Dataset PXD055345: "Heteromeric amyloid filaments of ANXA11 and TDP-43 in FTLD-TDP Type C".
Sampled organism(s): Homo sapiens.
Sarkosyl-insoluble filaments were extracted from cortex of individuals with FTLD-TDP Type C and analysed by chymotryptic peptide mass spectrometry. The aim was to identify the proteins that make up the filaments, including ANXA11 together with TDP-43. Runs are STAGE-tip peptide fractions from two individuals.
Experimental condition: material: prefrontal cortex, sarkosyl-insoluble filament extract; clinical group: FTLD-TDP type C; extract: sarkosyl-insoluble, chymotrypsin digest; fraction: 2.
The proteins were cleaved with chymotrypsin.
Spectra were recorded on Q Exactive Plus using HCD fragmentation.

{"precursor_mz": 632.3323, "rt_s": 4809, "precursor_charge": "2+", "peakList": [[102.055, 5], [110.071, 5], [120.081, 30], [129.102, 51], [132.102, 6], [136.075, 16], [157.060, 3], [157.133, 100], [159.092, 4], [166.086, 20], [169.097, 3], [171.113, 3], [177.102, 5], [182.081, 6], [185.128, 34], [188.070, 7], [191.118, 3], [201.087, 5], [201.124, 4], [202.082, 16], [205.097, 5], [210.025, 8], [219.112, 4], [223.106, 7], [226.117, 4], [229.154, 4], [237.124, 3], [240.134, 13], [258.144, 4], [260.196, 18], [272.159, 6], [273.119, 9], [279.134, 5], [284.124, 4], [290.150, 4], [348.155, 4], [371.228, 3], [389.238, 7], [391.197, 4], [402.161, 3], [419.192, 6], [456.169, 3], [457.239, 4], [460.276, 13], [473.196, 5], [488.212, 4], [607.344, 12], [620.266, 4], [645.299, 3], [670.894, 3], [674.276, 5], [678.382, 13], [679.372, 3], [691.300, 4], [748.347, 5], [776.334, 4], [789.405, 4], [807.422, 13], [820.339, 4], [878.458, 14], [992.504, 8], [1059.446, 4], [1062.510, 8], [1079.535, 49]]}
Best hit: AISNAEAFAEKL
Confidence in the match: confident
Formula: C56H90N14O19
Calculated mass: 1262.6507 Da
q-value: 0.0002
Measured neutral mass: 1262.650 Da
Order not shown by the fragments: A1-I2
Assignments:
mz,ion
102.055,immonium E
120.081,immonium F
132.102,y1
157.133,a2
185.128,b2
191.118,int(AF-CO)
201.087,int(AE)
201.124,int(IS)
202.082,int(SN)
219.112,int(AF)
240.134,int(EK-H2O)
258.144,int(EK)
260.196,y2
272.159,b3
273.119,int(SNA)
290.150,int(AFA)
348.155,int(EAF)
371.228,y3-H2O
389.238,y3
402.161,int(SNAE)
419.192,int(AEAF)
457.239,b5
460.276,y4
607.344,y5
678.382,y6
789.405,y7-H2O
807.422,y7
878.458,y8
992.504,y9
1062.510,y10-NH3
1079.535,y10